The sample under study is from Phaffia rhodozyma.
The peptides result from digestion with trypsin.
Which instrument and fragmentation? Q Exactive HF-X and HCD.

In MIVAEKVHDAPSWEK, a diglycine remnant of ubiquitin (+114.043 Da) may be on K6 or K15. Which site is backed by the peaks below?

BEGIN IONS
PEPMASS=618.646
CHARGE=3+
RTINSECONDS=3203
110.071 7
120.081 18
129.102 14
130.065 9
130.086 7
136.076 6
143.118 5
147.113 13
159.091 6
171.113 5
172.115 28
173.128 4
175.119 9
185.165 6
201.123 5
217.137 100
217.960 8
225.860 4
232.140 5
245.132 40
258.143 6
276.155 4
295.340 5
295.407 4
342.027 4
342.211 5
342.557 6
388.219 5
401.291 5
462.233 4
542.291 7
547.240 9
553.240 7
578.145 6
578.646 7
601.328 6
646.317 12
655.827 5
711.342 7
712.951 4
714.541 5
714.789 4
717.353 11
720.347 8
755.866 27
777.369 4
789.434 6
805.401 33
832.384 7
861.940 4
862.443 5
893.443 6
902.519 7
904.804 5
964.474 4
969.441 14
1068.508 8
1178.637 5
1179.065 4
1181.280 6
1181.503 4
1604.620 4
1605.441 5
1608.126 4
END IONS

Judged by y1 at 147.113, y5 at 646.317 and y8 at 969.441, the fit is to K6 and not to K15. Answer: K6 (MIVAEK[GG]VHDAPSWEK).

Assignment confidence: 0.99
Matched peaks: {"110.071": "imm H", "129.102": "y1-H2O", "130.086": "y1-NH3", "143.118": "internal-VA-CO", "147.113": "y1", "159.091": "imm W", "171.113": "internal-VA", "217.137": "a2", "245.132": "b2", "258.143": "y2-H2O", "276.155": "y2", "342.211": "internal-K[GG]V", "462.233": "y3", "542.291": "internal-VAEK[GG]", "646.317": "y5", "655.827": "y10(2+)", "711.342": "y11-H2O(2+)", "717.353": "y6", "720.347": "y11(2+)", "755.866": "y12(2+)", "805.401": "y13(2+)", "832.384": "y7", "861.940": "y14(2+)", "862.443": "y14(2+) iso1", "969.441": "y8", "1068.508": "y9"}